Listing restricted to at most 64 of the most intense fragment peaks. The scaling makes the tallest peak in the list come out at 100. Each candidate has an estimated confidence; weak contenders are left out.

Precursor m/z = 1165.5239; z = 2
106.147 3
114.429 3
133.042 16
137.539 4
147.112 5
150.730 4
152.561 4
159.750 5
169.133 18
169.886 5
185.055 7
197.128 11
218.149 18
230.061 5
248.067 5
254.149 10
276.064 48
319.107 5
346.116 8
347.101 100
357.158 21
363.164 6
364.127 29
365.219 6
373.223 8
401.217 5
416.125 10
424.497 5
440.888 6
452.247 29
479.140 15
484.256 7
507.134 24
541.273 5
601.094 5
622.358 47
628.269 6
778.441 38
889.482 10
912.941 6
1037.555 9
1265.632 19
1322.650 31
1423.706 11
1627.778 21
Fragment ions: 147.112 (y1 +K); 218.149 (y2 +A); 365.219 (y3 +F); 452.247 (y4 +S); 622.358 (y6 +GI); 778.441 (y8 +GV); 1037.555 (y10 +MQ); 1265.632 (y12 +PM); 1322.650 (y13 +G); 1423.706 (y14 +T); 1627.778 (y16 +GF); 276.064 (b2 +C[+57.0215]D); 347.101 (b3 +A); 507.134 (b4 +C[+57.0215]); 889.482 (y9-NH3); 133.042 (a1); 248.067 (a2); 319.107 (a3); 169.133 (int PV-CO); 197.128 (int PV); 254.149 (int PVG); 357.158 (int C[+57.0215]PV); 363.164 (int GFTG); 401.217 (int PVGF)
Top candidate: C[+57.0215]DAC[+57.0215]PVGFTGPMMQGVGISFAK, very strong
PTMs: carbamidomethylation on C1 and carbamidomethylation on C4 | Chemical formula: C100H156N26O30S4 | Theoretical neutral mass: 2329.0364 Da | Mass error: -1.3 ppm | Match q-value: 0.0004 | Stretches of unproven order: C1-D2, P5-V6, G7-F8, P11-M12, M13-Q14, G15-V16, G17-I18

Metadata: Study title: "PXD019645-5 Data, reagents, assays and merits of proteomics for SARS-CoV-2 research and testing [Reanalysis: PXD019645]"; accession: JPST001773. The enzyme used for digestion was trypsin. MS used: Orbitrap Fusion Lumos.